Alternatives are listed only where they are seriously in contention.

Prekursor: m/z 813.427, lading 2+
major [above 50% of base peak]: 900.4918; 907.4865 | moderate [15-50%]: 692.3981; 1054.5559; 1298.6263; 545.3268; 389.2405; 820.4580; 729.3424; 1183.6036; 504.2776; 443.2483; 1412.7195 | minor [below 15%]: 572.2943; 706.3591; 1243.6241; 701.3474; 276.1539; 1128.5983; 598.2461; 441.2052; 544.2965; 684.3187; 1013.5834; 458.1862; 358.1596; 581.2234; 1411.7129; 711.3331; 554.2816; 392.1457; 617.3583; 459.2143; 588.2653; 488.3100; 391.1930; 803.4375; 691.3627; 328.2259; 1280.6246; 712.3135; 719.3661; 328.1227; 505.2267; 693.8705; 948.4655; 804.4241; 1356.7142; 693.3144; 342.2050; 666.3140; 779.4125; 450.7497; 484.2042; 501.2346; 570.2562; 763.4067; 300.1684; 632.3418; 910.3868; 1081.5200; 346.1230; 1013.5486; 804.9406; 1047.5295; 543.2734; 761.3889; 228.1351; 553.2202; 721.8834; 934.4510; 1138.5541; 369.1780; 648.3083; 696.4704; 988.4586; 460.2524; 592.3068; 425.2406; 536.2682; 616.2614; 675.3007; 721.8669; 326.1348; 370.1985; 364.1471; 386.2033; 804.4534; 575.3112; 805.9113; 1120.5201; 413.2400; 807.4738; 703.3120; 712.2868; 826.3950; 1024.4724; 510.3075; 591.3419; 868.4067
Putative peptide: TLIDEFSQFGVIEK [0.99]
Backbone bonds with an ion: 11 of 13; Observed mass: 1624.839 Da; Order not fixed by the main ion series: T1-L2, E13-K14
Fragment matches: 276.15 y2, 328.23 b3, 342.21 internal LID, 358.16 internal IDE, 389.24 y3, 392.15 internal DEF, 425.24 b4-18, 443.25 b4, 488.31 y4, 505.23 internal IDEF, 544.30 a5, 545.33 y5, 554.28 b5-18, 572.29 b5, 592.31 y10(2+), 691.36 a6, 692.40 y6, 701.35 b6-18, 706.36 y12(2+), 719.37 b6, 803.44 y7-17, 804.42 precursor-18(2+), 820.46 y7, 907.49 y8, 934.45 b8, 1054.56 y9, 1081.52 b9, 1120.52 b10-18, 1138.55 b10, 1183.60 y10, 1280.62 y11-18, 1298.63 y11, 1411.71 y12

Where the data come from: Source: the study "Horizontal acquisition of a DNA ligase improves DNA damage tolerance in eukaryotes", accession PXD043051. Biological source: Adineta vaga. Experimental condition: material: whole animal soluble protein extract. Cleavage enzyme: trypsin. Acquired on timsTOF Pro.